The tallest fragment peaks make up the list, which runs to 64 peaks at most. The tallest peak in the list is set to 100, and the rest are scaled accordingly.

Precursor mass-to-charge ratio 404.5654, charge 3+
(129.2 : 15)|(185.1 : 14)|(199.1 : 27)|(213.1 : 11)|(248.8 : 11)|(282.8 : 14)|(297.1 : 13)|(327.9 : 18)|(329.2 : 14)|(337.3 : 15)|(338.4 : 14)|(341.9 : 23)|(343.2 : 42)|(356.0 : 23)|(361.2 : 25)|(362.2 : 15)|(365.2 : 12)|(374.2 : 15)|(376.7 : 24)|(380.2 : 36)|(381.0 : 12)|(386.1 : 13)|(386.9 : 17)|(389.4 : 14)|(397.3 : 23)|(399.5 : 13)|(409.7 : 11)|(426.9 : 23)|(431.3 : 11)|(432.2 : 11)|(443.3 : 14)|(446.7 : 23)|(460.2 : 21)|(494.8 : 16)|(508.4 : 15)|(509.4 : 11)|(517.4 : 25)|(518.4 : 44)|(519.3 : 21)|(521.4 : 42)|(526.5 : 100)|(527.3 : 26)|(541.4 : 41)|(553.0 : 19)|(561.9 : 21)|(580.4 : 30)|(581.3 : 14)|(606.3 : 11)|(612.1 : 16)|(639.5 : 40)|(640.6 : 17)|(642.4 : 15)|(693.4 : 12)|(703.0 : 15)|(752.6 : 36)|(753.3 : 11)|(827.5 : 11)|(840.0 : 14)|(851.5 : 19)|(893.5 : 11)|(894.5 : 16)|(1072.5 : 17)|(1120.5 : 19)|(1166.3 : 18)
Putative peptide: C[Carbamidomethyl]SIVLLEHLK
Reliability: almost certain, 99%
Competing matches: none
Modified residues: carbamidomethylation on C1; Chemical formula: C54H94N14O15S; Share of listed intensity explained: 27%; Backbone bonds with an ion: 4 of 9; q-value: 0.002; Taxon: Homo sapiens; Order taken from the database: C1-I3, L6-E7, H8-K10
Peak identities: y(1)-H2O (129.2); b(3)-H2O (343.2); b(3) (361.2); y(6)²⁺ (376.7); y(3) (397.3); b(7)-H2O²⁺ (399.5); b(4) (460.2); y(9)²⁺ or y(4) (526.5); y(5) (639.5); y(5)+i (640.6); y(6) (752.6)

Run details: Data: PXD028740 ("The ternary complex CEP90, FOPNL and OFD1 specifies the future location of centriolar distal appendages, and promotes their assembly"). Organism: Homo sapiens. The sample: strain: HEK293 Flp-In T-REx; material: centrosome-nucleus complexes; extract: streptavidin pull-down (BioID). Enzyme used for proteolysis: trypsin. Measured on Orbitrap Fusion (CID). The fragment scans are low resolution (about ±0.5 m/z).